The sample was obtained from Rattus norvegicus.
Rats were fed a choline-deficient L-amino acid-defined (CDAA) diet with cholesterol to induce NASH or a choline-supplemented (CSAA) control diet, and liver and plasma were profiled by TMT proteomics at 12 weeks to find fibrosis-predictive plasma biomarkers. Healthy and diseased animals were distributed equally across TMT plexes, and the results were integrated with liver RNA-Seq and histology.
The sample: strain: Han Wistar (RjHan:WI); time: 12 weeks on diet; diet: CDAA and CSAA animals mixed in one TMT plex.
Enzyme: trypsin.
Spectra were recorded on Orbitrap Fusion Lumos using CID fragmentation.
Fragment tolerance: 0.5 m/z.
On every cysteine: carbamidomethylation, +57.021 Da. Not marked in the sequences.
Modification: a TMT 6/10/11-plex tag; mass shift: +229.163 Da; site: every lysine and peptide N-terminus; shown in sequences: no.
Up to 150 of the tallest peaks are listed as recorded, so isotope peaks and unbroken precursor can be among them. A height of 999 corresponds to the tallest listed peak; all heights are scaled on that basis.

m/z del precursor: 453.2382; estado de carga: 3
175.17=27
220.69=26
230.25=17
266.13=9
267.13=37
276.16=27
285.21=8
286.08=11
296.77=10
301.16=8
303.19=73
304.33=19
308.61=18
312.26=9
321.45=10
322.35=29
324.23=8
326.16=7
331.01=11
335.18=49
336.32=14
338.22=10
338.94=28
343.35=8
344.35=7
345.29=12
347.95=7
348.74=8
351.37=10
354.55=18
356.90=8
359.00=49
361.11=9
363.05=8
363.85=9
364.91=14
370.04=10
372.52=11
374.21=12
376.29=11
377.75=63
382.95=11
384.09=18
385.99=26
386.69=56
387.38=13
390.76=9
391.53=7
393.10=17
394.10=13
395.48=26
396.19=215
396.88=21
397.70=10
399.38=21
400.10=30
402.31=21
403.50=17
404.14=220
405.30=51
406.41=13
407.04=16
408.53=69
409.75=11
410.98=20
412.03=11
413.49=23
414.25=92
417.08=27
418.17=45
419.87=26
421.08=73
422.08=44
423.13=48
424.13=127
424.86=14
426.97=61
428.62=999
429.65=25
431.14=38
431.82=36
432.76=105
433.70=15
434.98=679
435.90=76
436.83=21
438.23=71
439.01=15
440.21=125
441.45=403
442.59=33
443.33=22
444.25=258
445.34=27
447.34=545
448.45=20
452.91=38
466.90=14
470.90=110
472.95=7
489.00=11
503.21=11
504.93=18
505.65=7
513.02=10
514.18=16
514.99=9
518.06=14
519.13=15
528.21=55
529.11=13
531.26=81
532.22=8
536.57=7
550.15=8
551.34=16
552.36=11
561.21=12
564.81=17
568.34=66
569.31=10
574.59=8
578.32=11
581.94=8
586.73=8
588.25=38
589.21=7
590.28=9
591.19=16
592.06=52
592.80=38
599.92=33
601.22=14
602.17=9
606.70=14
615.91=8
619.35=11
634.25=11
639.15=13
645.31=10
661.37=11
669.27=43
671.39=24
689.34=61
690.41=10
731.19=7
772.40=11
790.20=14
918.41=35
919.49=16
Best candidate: ATEGTTQHQR (prob. 0.99)
PTMs: only the fixed ones
Formula: C52[13C]4H93N18[15N]O20
Monoisotopic mass: 1356.6949 Da
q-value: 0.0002
Order taken from the database: A1-T2
Peak annotations: 175.17 [y1], 303.19 [y2], 335.18 [y5^2], 396.19 [b6^2], 402.31 [b2], 414.25 [y7^2], 440.21 [y3], 447.34 [prec-18^3], 528.21 [b8^2], 531.26 [b3], 532.22 [b3 isotope], 568.34 [y4], 569.31 [y4 isotope], 588.25 [b4], 589.21 [b4 isotope], 669.27 [y5], 689.34 [b5], 690.41 [b5 isotope], 918.41 [b7], 919.49 [b7 isotope]